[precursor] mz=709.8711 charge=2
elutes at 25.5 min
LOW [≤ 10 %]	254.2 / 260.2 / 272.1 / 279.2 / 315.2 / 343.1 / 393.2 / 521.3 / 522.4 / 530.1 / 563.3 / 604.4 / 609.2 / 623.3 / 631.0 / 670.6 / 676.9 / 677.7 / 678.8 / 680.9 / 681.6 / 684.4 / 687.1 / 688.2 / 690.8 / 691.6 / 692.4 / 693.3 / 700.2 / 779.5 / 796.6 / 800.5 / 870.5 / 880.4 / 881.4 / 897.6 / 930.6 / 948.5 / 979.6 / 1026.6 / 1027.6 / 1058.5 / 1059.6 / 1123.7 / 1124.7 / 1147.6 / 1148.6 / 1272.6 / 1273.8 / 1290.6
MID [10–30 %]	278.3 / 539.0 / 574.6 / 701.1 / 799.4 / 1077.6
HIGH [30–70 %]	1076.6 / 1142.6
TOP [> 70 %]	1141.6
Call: GTLAPVTRTEDMK
Reliability: confident, 99%
Calculated mass: 1417.7235 Da
Error: +2.9 ppm
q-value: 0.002
Termini: one end was not made by the enzyme
Order not shown by the fragments: G1-T2, P5-R8, T9-E10
Ions assigned:
254.2: b(3)-H2O
278.3: y(2)
343.1: b(4)
393.2: y(3)
539.0: y(9)++
574.6: y(10)++
623.3: y(5)
631.0: y(11)++
701.1: parent-H2O++
1026.6: b(10)
1027.6: b(10) isotope
1058.5: y(9)-H2O
1076.6: y(9)
1077.6: y(9) isotope
1123.7: b(11)-H2O
1141.6: b(11)
1142.6: b(11) isotope
1147.6: y(10)
1148.6: y(10) isotope
1272.6: b(12)
1273.8: b(12) isotope

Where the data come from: Species: Magallana gigas. The sample: material: gill mitochondria. Proteolysis was carried out with trypsin. The method of fragmentation was CID. Fragment tolerance: 0.5 m/z.